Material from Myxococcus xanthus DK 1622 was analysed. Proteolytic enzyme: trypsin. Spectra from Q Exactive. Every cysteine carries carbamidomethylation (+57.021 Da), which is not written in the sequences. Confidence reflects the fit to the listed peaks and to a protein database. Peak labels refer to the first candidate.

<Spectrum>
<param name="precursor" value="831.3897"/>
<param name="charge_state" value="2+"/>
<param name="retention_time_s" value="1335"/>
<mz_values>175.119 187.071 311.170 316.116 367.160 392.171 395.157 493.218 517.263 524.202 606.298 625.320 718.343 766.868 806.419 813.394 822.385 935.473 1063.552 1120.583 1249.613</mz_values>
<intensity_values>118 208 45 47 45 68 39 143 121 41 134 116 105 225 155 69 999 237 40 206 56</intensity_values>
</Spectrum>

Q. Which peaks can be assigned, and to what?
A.
y1 175.119
y3 392.171
y4 493.218
y5 606.298
y7 806.419
y8 935.473
y9 1063.552
y10 1120.583
y11 1249.613
y11 2+ 625.320
y13 2+ 718.343
y14 2+ 766.868
b4-H2O 395.157
b5-H2O 524.202
precursor-H2O 2+ 822.385
internal GE 187.071
internal GEE 316.116

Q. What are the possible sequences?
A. EPGEEGKETVLTGCR (very likely)

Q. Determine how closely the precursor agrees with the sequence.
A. Calculated m/z 831.3936 implies an error of -4.7 ppm.

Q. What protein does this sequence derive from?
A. Dihydroorotase (pyrC, Q1D6L8), residues 69 to 83.